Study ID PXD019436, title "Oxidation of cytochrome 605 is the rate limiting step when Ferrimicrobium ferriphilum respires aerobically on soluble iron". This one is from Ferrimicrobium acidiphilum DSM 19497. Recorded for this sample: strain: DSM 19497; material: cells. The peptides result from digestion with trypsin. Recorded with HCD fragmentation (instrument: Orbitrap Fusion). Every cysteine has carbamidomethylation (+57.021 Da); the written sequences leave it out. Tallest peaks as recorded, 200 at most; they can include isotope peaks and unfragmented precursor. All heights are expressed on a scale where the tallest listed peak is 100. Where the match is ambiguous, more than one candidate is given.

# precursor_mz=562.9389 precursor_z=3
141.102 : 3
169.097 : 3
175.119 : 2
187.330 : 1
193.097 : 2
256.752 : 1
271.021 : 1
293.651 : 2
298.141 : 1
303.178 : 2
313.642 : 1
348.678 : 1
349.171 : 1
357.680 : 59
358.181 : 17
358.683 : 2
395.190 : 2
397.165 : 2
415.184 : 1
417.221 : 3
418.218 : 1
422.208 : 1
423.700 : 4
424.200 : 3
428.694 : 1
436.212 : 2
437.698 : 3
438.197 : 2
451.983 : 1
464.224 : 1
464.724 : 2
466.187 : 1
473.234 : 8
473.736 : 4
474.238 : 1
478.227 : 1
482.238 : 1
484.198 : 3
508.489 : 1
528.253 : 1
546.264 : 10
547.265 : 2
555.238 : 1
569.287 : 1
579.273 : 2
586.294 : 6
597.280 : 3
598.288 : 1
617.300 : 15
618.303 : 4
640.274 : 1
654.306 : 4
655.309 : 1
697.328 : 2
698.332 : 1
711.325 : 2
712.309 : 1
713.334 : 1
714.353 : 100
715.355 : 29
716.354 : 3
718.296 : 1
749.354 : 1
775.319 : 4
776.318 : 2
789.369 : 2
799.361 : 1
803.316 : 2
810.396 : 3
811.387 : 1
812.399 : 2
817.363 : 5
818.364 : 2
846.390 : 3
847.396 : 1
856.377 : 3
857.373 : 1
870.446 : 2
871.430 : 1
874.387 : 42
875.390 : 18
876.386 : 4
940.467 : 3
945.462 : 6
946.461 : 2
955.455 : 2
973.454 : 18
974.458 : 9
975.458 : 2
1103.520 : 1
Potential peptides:
#1 VCHSLGYGVPAENQR (prob. 0.99)
Mods: only the fixed ones; Elemental formula: C71H111N23O23S; Share of listed intensity explained: 84%; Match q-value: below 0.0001; Order taken from the database: V1-H3
Peak identities: 141.102 [int. PA-CO]; 169.097 [int. PA]; 175.119 [y1]; 298.141 [int. PAE]; 303.178 [y2]; 348.678 [y6-H2O^2]; 349.171 [y6-NH3^2]; 357.680 [y6^2]; 358.181 [y6^2 iso1]; 358.683 [y6^2 iso2]; 397.165 [b3]; 417.221 [y3]; 428.694 [b8-H2O^2]; 437.698 [b8^2]; 438.197 [b8^2 iso1]; 466.187 [b4-H2O]; 478.227 [b9-H2O^2]; 484.198 [b4]; 528.253 [y4-H2O]; 546.264 [y4]; 547.265 [y4 iso1]; 569.287 [a5]; 579.273 [b5-H2O]; 597.280 [b5]; 598.288 [b5 iso1]; 617.300 [y5]; 618.303 [y5 iso1]; 654.306 [b6]; 655.309 [b6 iso1]; 697.328 [y6-NH3]; 698.332 [y6-NH3 iso1]; 714.353 [y6]; 715.355 [y6 iso1]; 716.354 [y6 iso2]; 789.369 [a7]; 799.361 [b7-H2O]; 817.363 [b7]; 818.364 [b7 iso1]; 846.390 [a8]; 847.396 [a8 iso1]; 856.377 [b8-H2O]; 857.373 [b8-H2O iso1]; 870.446 [y8]; 874.387 [b8]; 875.390 [b8 iso1]; 876.386 [b8 iso2]; 945.462 [a9]; 946.461 [a9 iso1]; 973.454 [b9]; 974.458 [b9 iso1]; 975.458 [b9 iso2]